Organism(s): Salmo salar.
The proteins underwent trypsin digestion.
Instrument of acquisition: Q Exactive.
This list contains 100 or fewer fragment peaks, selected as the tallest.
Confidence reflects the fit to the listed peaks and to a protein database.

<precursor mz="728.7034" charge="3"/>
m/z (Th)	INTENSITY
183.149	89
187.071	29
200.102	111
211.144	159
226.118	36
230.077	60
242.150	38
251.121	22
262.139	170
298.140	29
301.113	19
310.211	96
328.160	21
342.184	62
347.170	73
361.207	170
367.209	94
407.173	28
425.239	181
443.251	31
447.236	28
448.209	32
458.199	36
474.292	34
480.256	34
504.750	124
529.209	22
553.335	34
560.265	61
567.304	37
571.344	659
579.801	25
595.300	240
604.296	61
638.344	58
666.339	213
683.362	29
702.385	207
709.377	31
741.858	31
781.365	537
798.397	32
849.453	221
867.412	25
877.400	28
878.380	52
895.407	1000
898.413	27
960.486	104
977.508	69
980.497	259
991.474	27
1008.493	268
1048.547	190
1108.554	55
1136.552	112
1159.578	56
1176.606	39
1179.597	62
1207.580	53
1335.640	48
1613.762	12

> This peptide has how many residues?
19 residues.

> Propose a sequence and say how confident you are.
(pyro)-QVRPMADNLQAQFMPLVDK (very high, 99%)

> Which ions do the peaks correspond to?
ion	m/z
y2 +DK	262.139
y3 +V	361.207
y4 +L	474.292
y5 +P	571.344
y6 +M	702.385
y7 +F	849.453
y8 +Q	977.508
y9 +A	1048.547
y10 +Q	1176.606
b3 +(pyro)-QVR	367.209
b5 +PM	595.300
b6 +A	666.339
b7 +D	781.365
b8 +N	895.407
b8(2+)	448.209
b9 +L	1008.493
b9(2+)	504.750
b10 +Q	1136.552
b11 +A	1207.580
b11(2+)	604.296
b12 +Q	1335.640
b13(2+) +F	741.858
b14 +M	1613.762
y5-18	553.335
y8-17	960.486
y8-18(2+)	480.256
y10-17	1159.578
y10-18(2+)	579.801
b4-17	447.236
b8-18	877.400
b8-17	878.380
b9-17	991.474
b10-17(2+)	560.265
a5	567.304
a6	638.344
a8	867.412
a9	980.497
a10	1108.554
a11	1179.597
PL-28 internal	183.149
AD internal	187.071
QA internal	200.102
PL internal	211.144
DN internal	230.077
LQ internal	242.150
ADN internal	301.113
PLV internal	310.211
QAQ internal	328.160
MPL internal	342.184
AQF internal	347.170
QFM internal	407.173
PLVD internal	425.239
PMADN internal	529.209

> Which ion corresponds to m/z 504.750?
For m/z 504.750, the assignment is b9(2+): the first 9 residues (QVRPMADNL), charge 2+.

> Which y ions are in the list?
y2, y3, y4, y5, y6, y7, y8, y9 and y10.

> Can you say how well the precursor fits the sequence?
The computed m/z is 728.7029; the error is therefore +0.8 ppm.